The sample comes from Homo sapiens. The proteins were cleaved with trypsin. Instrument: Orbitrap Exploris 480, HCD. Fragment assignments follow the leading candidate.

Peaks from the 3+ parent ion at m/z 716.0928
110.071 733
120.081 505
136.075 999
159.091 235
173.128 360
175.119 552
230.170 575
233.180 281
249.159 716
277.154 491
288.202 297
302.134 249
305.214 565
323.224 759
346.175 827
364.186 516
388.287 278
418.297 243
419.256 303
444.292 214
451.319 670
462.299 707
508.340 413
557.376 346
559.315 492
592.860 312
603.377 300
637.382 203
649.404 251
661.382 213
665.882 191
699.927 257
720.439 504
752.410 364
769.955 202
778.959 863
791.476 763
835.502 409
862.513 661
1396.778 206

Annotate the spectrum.
- 451.319: y1
- 508.340: y2
- 637.382: y3
- 752.410: y4
- 592.860: y5^2
- 649.404: y6^2
- 699.927: y7^2
- 778.959: y9^2
- 835.502: y10^2
- 277.154: b2
- 364.186: b3
- 769.955: y9-H2O^2
- 346.175: b3-H2O
- 249.159: a2
- 136.075: imm. Y
- 305.214: tag ion

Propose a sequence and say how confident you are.
LYSILGTTLK[TMTpro]DEGK[TMTpro] (confidence 99%)